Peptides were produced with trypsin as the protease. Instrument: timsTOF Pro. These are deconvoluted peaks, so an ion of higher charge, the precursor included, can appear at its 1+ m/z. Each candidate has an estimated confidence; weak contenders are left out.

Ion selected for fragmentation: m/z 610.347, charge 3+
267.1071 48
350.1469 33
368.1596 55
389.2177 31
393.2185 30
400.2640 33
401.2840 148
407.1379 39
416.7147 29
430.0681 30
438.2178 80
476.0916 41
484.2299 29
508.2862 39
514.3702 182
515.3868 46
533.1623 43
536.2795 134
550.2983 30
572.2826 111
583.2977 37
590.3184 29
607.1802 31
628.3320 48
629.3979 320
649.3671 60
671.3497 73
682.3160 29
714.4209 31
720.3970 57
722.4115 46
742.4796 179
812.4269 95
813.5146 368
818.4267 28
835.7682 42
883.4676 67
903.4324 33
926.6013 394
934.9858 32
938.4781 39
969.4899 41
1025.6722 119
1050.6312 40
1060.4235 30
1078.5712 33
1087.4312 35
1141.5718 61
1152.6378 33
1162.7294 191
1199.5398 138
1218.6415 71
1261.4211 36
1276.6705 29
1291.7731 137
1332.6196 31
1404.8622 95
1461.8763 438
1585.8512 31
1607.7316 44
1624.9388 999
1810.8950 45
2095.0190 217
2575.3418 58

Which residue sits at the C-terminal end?
R, arginine.

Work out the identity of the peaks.
401.28: y3; 514.37: y4; 629.40: y5; 742.48: y6; 813.51: y7; 926.60: y8; 1025.67: y9; 1162.73: y10; 1291.77: y11; 1404.86: y12; 1461.88: y13; 1624.94: y14; 368.16: b3; 903.43: b8; 350.15: b3-H2O; 267.11: EH internal

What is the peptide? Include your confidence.
- GFYGIEHVLALDILIR [confident]

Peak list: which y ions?
y3, y4, y5, y6, y7, y8, y9, y10, y11, y12, y13 and y14.

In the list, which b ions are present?
b3 and b8.

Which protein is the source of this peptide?
General transcription factor IIE subunit 1 (Gtf2e1, Q9D0D5), residues 24 to 39; it is shared, with other genes numbering 1.

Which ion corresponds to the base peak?
The ion observed at m/z 1624.9388 is y14. It represents the last 14 residues (YGIEHVLALDILIR), charge 1+.